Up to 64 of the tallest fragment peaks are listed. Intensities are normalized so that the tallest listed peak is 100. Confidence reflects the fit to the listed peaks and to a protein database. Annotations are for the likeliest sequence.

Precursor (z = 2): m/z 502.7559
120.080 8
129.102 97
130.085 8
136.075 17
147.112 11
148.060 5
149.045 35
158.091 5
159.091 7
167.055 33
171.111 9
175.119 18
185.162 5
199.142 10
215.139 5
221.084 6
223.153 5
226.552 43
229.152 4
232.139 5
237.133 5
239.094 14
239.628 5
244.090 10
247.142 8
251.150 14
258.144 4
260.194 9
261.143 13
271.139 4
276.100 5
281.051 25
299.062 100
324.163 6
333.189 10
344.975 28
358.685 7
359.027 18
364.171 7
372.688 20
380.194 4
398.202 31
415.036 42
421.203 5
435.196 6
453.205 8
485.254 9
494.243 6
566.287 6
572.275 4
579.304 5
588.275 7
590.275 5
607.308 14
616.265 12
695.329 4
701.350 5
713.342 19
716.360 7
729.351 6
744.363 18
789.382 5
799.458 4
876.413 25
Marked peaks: 148.06 y1 | 261.14 y2 | 398.20 y3 | 713.34 y6 | 876.41 y7 | 421.20 b3 | 607.31 b5 | 744.36 b6 | 372.69 b6^2 | 380.19 y3-H2O | 566.29 y5-H2O | 695.33 y6-H2O | 590.28 b5-NH3 | 364.17 b6-NH3^2 | 494.24 precursor-NH3^2 | 324.16 SVH internal | 453.21 ESVH internal | 136.08 imm(Y)
Best candidate: KYESVHLE
Probability: 0.99
Precursor mass error: -0.2 ppm
Bonds covered: 6 of 7
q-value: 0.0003
Precursor neutral mass: 1003.497 Da
Order not fixed by the main ion series: S4-V5

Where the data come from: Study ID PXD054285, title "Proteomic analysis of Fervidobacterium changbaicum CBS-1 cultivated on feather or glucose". The sample material stems from Fervidobacterium changbaicum. Sample conditions: strain: CBS-1; genome: CP026721. enzyme=trypsin. The mass spectrometer used for acquisition was Orbitrap Exploris 480.